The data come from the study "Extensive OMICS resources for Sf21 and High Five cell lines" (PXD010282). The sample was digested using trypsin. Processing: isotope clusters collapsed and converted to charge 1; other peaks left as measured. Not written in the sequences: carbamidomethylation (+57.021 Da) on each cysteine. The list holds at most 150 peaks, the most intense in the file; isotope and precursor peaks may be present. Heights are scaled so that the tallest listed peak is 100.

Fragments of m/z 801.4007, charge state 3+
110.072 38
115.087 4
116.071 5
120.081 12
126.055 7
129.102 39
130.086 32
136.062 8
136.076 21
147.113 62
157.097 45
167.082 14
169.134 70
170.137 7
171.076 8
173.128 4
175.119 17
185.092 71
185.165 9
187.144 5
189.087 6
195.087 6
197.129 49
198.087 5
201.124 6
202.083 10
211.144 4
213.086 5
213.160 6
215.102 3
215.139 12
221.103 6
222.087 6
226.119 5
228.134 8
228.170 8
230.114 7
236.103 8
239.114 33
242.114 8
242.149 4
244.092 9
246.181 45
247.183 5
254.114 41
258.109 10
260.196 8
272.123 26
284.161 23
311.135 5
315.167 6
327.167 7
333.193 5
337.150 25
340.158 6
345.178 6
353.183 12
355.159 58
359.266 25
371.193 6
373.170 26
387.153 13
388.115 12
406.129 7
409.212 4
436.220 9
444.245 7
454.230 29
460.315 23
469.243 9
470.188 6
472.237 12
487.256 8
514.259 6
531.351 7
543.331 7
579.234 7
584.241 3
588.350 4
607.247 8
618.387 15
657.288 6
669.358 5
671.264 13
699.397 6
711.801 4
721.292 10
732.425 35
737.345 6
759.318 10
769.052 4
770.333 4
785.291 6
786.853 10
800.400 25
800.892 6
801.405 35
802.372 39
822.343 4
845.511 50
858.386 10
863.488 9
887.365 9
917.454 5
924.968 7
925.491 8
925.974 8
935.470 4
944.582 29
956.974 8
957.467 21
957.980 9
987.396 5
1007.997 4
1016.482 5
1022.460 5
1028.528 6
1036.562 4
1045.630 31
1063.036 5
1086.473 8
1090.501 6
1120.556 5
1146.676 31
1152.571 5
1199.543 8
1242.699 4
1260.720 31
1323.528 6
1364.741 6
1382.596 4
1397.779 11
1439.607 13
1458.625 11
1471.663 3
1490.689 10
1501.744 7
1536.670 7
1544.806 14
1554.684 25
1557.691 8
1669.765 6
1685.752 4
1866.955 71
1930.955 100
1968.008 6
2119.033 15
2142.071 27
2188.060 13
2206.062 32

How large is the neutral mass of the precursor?
2401.180 Da, found by subtracting 1.00728 from the m/z and multiplying the difference by 3.

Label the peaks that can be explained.
147.113 y1 +K, 246.181 y2 +V, 359.266 y3 +L, 460.315 y4 +T, 531.351 y5 +A, 618.387 y6 +S, 732.425 y7 +N, 845.511 y8 +I, 944.582 y9 +V, 1045.630 y10 +T, 1146.676 y11 +T, 1260.720 y12 +N, 1397.779 y13 +H, 699.397 y13 2+, 1544.806 y14 +M(+15.99), 917.454 y17 2+ +SSD, 1930.955 y18 +P, 2119.033 y20 +ST, 2206.062 y21 +S, 197.129 b2 +VP, 284.161 b3 +S, 371.193 b4 +S, 472.237 b5 +T, 858.386 b9, 1458.625 b14, 1557.691 b15 +V, 1022.460 b20 2+, 129.102 y1-H2O, 130.086 y1-NH3, 228.170 y2-H2O, 1242.699 y12-H2O, 1866.955 y18-CH4SO, 956.974 y18-H2O 2+, 957.467 y18-NH3 2+, 1968.008 y19-CH4SO, 1007.997 y19-NH3 2+, 2142.071 y21-CH4SO, 2188.060 y21-H2O, 353.183 b4-H2O, 454.230 b5-H2O, 721.292 b14-NH3 2+, 169.134 a2, 444.245 a5, 801.405 precursor 3+, 157.097 internal PS-CO, 167.082 internal PS-H2O, 171.076 internal ST-H2O, 173.128 internal TV-CO, 185.092 internal PS, 185.165 internal VI-CO, 187.144 internal TL-CO, 189.087 internal ST, 201.124 internal TV, 202.083 internal NS, 213.160 internal VI, 215.139 internal TL, 228.134 internal IN, 254.114 internal PSS-H2O, 272.123 internal PSS, 315.167 internal INS, 373.170 internal PSST, 387.153 internal PSSD, 110.072 Imm-H, 170.137 a2 isotope, 247.183 y2 isotope

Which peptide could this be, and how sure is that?
VPSSTPSSDM(+15.99)HNTTVINSATLVK (99%)

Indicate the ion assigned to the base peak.
m/z 1930.955 = y18; the last 18 residues (PSSDMHNTTVINSATLVK), charge 1+.

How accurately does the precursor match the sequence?
The error is +0.3 ppm, given a calculated m/z of 801.4004.

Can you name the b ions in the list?
b2, b3, b4, b5, b9, b14, b15 and b20.